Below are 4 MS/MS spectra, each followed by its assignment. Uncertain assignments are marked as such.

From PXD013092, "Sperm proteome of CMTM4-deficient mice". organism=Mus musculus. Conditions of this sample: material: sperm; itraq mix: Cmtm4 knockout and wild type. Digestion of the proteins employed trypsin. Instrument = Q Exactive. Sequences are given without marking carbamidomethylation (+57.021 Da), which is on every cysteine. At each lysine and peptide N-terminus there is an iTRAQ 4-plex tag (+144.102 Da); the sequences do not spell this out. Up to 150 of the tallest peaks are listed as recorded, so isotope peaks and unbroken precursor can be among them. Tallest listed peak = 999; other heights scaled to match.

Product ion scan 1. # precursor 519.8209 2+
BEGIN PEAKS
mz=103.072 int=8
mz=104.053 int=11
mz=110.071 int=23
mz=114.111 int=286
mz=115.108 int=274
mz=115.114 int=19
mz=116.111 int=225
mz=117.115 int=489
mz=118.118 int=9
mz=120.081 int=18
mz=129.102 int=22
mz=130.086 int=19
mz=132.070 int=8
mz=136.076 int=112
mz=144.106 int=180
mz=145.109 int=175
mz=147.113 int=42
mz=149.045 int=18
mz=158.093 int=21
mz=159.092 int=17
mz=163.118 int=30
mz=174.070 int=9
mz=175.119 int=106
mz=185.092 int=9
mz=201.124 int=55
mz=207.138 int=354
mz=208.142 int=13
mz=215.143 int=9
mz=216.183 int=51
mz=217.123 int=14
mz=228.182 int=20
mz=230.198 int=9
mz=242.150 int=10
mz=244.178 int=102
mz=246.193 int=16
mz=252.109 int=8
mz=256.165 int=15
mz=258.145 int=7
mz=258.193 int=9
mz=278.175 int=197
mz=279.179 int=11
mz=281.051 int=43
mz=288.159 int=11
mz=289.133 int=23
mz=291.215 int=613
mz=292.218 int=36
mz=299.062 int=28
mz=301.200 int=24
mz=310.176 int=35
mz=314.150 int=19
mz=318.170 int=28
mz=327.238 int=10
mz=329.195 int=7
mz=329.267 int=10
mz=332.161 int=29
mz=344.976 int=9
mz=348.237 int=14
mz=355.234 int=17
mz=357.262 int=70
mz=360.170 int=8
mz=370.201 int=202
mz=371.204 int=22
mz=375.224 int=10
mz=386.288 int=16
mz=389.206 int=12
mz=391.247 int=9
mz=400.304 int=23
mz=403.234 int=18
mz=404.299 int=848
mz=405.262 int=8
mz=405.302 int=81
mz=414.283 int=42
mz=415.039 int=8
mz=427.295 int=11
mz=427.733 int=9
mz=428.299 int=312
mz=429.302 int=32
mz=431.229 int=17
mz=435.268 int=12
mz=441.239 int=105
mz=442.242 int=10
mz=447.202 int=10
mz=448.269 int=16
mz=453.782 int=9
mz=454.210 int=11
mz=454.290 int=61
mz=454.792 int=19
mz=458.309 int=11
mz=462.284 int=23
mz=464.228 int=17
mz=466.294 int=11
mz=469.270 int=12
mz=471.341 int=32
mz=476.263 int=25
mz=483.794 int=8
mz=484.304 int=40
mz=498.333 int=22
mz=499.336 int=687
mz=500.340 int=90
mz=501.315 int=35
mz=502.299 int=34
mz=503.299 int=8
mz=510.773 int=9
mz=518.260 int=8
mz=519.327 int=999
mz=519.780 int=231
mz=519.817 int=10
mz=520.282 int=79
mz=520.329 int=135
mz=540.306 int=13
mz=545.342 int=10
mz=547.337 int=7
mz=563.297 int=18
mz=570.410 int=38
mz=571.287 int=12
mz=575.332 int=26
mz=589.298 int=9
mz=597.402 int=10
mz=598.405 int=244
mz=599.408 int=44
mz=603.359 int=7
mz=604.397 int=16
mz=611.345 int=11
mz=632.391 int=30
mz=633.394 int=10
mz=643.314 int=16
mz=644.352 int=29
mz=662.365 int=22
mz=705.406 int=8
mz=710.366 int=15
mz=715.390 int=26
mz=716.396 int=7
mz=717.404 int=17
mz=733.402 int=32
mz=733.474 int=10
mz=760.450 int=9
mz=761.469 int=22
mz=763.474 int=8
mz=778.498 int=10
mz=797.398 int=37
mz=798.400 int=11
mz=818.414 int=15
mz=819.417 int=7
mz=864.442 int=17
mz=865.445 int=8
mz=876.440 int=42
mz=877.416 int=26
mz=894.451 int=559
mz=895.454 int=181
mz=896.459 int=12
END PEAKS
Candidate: no confident match

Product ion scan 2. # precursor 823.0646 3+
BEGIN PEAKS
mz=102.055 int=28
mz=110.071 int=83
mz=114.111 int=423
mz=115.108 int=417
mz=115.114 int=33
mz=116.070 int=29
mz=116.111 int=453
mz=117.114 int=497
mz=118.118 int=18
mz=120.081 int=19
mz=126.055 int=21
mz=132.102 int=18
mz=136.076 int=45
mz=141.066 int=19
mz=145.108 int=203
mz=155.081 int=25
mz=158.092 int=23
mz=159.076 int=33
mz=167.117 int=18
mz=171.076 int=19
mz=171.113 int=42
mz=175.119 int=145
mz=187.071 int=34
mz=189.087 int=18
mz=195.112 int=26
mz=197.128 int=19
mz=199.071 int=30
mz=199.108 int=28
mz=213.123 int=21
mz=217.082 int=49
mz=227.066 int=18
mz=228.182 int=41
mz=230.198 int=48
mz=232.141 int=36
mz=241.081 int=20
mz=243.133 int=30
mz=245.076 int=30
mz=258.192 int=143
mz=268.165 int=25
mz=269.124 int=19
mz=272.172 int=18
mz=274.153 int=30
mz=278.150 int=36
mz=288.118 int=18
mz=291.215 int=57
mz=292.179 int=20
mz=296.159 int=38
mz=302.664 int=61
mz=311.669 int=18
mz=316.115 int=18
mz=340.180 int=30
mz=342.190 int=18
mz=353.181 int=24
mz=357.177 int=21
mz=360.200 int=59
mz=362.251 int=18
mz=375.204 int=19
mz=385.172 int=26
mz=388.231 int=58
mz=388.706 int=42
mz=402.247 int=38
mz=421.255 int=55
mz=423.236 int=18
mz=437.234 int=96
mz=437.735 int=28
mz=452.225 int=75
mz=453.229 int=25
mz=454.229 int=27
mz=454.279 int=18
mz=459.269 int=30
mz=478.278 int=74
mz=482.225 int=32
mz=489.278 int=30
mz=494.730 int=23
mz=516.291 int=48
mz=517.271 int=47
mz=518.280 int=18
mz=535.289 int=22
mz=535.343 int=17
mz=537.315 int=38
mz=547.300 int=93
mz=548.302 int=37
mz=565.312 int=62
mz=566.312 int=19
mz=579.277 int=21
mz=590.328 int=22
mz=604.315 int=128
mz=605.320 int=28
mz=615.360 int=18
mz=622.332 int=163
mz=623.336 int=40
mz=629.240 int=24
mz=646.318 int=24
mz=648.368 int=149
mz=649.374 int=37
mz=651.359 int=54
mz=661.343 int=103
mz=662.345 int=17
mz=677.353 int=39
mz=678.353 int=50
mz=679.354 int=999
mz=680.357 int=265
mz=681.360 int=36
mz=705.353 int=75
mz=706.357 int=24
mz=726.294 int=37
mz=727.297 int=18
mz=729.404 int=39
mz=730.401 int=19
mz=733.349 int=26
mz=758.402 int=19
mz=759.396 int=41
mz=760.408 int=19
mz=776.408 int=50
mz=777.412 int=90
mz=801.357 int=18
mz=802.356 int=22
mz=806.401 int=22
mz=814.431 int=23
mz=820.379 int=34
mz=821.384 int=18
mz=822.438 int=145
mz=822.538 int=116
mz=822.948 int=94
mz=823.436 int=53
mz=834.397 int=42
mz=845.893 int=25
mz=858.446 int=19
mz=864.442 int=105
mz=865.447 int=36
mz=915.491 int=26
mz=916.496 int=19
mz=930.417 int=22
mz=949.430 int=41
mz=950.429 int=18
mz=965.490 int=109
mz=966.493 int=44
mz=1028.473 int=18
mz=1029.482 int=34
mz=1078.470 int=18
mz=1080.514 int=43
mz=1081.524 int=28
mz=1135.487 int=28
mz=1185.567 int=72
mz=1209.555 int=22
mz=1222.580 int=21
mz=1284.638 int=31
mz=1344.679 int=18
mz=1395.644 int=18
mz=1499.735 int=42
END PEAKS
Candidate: unassigned

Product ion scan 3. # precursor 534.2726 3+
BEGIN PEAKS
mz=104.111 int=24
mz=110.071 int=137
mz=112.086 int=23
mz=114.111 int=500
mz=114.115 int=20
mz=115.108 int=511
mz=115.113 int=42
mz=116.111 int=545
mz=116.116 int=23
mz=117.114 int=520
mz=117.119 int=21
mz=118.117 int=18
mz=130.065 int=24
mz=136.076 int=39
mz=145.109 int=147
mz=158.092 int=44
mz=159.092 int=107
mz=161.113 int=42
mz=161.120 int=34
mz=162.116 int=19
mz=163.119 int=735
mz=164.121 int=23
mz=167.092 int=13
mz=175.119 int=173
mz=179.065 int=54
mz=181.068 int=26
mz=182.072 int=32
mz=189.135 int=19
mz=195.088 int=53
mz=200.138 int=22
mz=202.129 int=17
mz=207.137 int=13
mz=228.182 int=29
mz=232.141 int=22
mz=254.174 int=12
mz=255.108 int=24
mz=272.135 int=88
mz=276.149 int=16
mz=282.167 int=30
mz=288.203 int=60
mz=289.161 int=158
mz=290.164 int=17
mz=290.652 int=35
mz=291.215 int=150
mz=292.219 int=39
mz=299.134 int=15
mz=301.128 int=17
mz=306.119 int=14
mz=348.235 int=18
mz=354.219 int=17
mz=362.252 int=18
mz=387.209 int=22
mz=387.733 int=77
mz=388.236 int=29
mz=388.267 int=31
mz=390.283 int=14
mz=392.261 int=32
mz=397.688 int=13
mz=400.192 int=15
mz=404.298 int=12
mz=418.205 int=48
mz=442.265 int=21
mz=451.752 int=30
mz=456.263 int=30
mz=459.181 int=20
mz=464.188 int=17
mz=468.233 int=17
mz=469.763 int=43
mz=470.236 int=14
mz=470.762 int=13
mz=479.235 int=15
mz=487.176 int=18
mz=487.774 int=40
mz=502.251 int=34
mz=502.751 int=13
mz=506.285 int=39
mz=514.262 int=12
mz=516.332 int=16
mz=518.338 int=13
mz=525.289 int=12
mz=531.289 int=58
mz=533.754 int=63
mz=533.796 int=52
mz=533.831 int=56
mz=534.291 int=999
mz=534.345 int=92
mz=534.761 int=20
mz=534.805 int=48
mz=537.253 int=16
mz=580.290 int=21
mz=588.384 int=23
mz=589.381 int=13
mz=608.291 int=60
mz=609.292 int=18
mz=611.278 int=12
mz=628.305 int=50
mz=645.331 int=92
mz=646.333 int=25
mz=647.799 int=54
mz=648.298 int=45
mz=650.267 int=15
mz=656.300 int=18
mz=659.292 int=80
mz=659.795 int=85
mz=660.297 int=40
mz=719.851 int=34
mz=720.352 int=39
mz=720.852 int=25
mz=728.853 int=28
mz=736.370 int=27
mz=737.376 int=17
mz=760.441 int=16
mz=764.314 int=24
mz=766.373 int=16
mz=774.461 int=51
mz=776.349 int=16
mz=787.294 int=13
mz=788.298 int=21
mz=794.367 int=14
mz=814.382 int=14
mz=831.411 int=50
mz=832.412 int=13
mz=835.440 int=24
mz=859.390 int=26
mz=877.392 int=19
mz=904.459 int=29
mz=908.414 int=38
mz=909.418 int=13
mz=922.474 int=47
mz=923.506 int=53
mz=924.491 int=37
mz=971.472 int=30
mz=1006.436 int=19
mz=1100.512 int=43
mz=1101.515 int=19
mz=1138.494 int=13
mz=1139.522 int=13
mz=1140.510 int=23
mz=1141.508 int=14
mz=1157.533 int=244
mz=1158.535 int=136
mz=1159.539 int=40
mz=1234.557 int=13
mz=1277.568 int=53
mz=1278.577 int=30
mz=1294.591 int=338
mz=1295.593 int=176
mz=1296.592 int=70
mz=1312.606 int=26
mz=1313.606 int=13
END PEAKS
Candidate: GSQYRVESMMLR
Posterior probability: 40%
Annotation: reporter 116.111, reporter 117.114, reporter 115.108, reporter 114.111, y1+ 175.119, b2+ 289.161, whole tag 145.109, y2+ 288.203, y1-NH3+ 158.092, reporter 115.113, Imm-Y 136.076, b6+ 835.440, reporter 116.116, Imm-R-NH3 112.086, b4+ 580.290, reporter 117.119, reporter 114.115, reporter M+1 118.117, b1+ 202.129, b2+ M+1 290.164, y6+ 766.373, b3-NH3+ 400.192

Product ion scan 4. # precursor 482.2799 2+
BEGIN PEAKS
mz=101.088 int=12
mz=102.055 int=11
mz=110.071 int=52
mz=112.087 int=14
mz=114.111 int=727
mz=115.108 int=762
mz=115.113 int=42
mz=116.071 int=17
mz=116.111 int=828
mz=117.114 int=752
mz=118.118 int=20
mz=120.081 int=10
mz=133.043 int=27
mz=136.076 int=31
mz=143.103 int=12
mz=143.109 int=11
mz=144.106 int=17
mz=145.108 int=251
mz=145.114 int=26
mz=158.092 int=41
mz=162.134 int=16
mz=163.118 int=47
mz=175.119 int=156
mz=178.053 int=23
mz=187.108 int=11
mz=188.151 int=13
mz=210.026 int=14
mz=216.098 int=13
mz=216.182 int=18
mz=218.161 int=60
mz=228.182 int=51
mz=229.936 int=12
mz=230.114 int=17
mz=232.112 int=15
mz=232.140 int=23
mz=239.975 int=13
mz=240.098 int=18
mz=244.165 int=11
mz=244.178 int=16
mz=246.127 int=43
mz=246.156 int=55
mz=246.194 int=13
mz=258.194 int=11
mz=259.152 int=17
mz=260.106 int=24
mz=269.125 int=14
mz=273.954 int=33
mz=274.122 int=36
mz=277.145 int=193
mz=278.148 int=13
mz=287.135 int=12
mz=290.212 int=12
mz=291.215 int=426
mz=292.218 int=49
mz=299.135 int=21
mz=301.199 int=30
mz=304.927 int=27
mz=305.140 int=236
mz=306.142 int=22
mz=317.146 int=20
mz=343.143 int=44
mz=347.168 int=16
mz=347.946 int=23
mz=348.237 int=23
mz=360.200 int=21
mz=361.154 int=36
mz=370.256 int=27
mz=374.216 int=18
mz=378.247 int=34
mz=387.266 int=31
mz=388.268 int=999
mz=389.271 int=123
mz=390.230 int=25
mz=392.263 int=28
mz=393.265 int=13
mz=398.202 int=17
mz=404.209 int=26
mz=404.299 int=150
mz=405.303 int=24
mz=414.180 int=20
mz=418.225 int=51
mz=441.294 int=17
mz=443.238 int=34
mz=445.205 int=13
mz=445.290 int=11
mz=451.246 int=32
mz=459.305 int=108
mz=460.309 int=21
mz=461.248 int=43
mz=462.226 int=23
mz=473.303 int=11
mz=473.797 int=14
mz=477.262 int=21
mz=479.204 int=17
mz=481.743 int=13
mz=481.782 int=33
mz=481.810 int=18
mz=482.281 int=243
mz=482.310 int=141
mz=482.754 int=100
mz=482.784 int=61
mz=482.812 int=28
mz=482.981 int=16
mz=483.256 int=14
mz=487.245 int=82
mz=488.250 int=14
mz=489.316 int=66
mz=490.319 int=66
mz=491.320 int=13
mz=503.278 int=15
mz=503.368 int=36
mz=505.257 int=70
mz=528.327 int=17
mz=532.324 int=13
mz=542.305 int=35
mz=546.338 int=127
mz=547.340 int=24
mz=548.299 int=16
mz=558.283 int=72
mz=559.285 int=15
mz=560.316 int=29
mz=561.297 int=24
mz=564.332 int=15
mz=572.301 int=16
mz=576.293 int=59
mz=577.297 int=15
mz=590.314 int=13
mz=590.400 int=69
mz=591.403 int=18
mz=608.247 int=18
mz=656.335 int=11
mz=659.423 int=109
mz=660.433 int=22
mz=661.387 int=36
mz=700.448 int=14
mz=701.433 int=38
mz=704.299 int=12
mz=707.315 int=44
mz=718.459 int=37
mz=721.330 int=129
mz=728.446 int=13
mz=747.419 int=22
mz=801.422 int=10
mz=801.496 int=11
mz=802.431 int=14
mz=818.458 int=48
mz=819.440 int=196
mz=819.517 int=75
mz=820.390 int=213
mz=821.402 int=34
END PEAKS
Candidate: not identified